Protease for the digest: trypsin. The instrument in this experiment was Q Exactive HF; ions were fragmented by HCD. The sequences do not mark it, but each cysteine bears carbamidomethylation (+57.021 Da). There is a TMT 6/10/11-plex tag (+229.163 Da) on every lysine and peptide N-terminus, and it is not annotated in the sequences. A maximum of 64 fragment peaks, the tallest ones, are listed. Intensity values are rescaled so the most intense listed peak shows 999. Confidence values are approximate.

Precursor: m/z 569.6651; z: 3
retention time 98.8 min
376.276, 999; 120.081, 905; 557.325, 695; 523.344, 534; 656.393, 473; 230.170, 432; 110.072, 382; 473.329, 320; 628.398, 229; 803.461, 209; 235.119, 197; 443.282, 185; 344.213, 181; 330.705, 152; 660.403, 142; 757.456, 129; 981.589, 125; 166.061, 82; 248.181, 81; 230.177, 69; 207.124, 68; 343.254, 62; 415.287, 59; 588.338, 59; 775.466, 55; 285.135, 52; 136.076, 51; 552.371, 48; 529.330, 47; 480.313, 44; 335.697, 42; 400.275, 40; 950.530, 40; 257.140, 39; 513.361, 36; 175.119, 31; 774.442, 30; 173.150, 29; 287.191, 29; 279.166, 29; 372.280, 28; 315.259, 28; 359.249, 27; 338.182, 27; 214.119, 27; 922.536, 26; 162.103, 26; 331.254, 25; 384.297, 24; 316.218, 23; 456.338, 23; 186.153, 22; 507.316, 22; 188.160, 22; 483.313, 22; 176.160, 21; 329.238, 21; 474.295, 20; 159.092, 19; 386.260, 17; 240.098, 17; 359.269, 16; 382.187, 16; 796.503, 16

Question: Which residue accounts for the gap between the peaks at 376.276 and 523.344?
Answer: The residue mass of phenylalanine (F) is 147.068, which matches the gap of 147.068.

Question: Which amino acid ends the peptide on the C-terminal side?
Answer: It is lysine (K).

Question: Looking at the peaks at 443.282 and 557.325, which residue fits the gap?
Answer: A difference of 114.043 is observed; it matches asparagine (N), residue mass 114.043.

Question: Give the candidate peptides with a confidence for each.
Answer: NVNVFFPHFK 99%

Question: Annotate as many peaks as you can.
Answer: imm H = 110.072, imm F = 120.081, int PH-CO = 207.124, int VN = 214.119, whole tag = 230.170, int PH = 235.119, int HF-CO = 257.140, int HF = 285.135, a1 = 316.218, y3^2 = 330.705, b1 = 344.213, y1-NH3 = 359.249, y1 = 376.276, int FPH = 382.187, a2 = 415.287, b2 = 443.282, y2 = 523.344, a3 = 529.330, b3 = 557.325, a4 = 628.398, b4 = 656.393, y3 = 660.403, y4 = 757.456, a5 = 775.466, b5 = 803.461, a6 = 922.536, b6 = 950.530

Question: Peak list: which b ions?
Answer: b1, b2, b3, b4, b5 and b6.

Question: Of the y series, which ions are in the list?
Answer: y1, y2, y3 and y4.

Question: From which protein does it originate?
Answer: Ubiquitin-conjugating enzyme E2 variant 3 (UEVLD, Q8IX04), residues 27 to 36.